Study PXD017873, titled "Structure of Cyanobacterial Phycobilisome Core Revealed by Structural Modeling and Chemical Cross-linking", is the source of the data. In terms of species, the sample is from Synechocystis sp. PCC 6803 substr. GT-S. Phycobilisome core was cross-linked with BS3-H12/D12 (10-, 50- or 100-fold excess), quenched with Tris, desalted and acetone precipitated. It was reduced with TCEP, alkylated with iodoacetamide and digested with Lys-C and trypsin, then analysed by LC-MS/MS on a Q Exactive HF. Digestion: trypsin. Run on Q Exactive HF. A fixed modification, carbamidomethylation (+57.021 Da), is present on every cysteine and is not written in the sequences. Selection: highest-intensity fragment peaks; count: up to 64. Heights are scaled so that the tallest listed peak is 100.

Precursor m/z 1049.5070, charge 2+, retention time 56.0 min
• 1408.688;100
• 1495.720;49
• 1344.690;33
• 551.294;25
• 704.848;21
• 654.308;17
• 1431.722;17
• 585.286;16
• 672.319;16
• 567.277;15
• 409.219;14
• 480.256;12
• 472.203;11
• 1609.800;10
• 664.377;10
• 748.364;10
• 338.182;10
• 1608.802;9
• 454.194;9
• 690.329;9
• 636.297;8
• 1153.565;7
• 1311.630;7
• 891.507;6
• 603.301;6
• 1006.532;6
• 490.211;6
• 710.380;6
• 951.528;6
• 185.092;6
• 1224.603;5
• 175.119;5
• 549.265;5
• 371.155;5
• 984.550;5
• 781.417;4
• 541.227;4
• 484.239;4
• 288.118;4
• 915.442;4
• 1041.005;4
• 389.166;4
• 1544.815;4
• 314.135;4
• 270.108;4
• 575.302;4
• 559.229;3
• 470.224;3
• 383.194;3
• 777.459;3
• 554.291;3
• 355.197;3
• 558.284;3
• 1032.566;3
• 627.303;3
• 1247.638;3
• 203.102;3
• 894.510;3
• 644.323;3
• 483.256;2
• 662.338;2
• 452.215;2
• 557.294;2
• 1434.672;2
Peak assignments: 175.119 [y1 +R]; 338.182 [y2 +Y]; 409.219 [y3 +A]; 480.256 [y4 +A]; 551.294 [y5 +A]; 664.377 [y6 +I]; 777.459 [y7 +L]; 891.507 [y8 +N]; 1006.532 [y9 +D]; 1153.565 [y10 +M[Oxidation]]; 1224.603 [y11 +A]; 1311.630 [y12 +S]; 1408.688 [y13 +P]; 704.848 [y13 2+]; 1495.720 [y14 +S]; 748.364 [y14 2+]; 1608.802 [y15 +L]; 203.102 [b2 +TT]; 389.166 [b4 +EG]; 490.211 [b5 +T]; 603.301 [b6 +L]; 690.329 [b7 +S]; 1247.638 [y12-CH4SO]; 1344.690 [y13-CH4SO]; 1431.722 [y14-CH4SO]; 1544.815 [y15-CH4SO]; 185.092 [b2-H2O]; 314.135 [b3-H2O]; 371.155 [b4-H2O]; 472.203 [b5-H2O]; 585.286 [b6-H2O]; 672.319 [b7-H2O]; 575.302 [a6]; 662.338 [a7]; 1041.005 [prec-NH3 2+]; 270.108 [TEG-H2O internal]; 288.118 [TEG internal]; 1609.800 [y15 iso1]
Leading candidate: TTEGTLSPSAM[Oxidation]DNLIAAAYR (99%)
Modified residues: oxidation on M11
Molecular formula: C88H144N24O33S
Precursor error: -2.6 ppm
Explained intensity: 79%
Cleavages seen: 17 of 19
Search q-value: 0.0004
Order not shown by the fragments: E3-G4